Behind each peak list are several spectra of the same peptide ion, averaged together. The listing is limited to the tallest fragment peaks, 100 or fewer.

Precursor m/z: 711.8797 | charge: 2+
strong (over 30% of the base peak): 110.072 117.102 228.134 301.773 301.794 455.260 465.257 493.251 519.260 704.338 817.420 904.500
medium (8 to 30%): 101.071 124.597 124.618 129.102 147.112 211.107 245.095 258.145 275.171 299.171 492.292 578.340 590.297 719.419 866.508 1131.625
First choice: VQAGHLINAPM(+15.99)QK
Confidence: very high, 99%
Modifications: oxidation on M11; Formula: C61H103N19O18S; Monoisotopic mass: 1421.7449 Da; Intensity explained: 78%; Cleavages seen: 9 of 12; Taxon: Escherichia coli; Order taken from the database: V1-Q2, G4-H5, P10-M11
Ion assignments: immonium Q 101.071 | immonium H 110.072 | y1-H2O 129.102 | y1 147.112 | b2-NH3 211.107 | b2 228.134 | int. PM(+15.99) 245.095 | y2-NH3 258.145 | y2 275.171 | b3 299.171 | y4-CH4SO 455.260 | a5 465.257 | b5 493.251 | y4 519.260 | y5 590.297 | y6 704.338 | b7 719.419 | y7 817.420 | y8-CH4SO 866.508 | b9 904.500 | y11-CH4SO 1131.625

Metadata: Derived from Escherichia coli. How were the ions fragmented? By HCD.